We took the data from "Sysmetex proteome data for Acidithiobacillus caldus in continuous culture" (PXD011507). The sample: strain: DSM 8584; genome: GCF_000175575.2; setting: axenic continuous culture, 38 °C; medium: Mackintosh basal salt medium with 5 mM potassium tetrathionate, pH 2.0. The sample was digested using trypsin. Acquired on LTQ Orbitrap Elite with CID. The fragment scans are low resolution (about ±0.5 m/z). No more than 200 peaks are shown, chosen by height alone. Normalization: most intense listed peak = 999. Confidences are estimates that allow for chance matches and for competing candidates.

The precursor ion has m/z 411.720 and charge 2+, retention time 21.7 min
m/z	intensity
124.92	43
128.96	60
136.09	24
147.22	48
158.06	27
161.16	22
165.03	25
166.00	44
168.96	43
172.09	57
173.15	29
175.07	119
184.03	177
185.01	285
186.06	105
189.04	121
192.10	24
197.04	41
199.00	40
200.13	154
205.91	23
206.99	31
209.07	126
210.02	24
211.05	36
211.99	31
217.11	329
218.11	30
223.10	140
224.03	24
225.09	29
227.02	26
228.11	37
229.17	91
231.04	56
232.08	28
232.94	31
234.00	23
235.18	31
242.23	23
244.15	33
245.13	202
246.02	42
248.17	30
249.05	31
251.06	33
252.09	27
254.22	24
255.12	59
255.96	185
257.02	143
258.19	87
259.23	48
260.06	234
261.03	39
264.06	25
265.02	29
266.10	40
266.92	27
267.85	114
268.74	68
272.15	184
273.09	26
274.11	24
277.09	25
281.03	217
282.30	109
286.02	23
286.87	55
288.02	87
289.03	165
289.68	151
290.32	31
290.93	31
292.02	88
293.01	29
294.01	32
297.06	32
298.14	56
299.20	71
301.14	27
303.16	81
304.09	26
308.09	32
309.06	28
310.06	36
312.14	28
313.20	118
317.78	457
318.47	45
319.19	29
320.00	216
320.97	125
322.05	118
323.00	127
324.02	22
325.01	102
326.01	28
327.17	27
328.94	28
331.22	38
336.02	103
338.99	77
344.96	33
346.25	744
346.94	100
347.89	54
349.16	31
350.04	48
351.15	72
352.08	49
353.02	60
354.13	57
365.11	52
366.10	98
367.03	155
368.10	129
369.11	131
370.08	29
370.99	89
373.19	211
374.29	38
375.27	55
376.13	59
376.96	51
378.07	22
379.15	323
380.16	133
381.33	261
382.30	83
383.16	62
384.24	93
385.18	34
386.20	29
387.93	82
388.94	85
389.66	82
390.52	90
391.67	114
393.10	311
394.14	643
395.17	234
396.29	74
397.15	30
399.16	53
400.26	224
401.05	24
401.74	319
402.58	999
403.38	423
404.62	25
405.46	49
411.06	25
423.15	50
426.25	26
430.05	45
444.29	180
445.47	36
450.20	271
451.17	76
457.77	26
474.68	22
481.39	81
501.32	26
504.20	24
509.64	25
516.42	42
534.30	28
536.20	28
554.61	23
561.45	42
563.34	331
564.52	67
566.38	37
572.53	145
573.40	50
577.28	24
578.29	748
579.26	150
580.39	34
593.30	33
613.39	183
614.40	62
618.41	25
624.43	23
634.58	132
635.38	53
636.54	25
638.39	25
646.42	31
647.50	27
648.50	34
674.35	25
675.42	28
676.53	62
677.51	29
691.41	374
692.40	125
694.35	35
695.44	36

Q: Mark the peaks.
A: 175.07 -> y(1) +R; 272.15 -> y(2) +P; 400.26 -> y(3) +K; 563.34 -> y(4) +Y; 282.30 -> y(4)++; 317.78 -> y(5)++ +A; 691.41 -> y(6) +G; 346.25 -> y(6)++; 189.04 -> b(2) +MG; 260.06 -> b(3) +A; 423.15 -> b(4) +Y; 402.58 -> prec-H2O++; 136.09 -> immonium Y; 564.52 -> y(4) isotope; 692.40 -> y(6) isotope

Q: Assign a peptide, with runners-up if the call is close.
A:
1) MGAYKPR (confidence 0.99)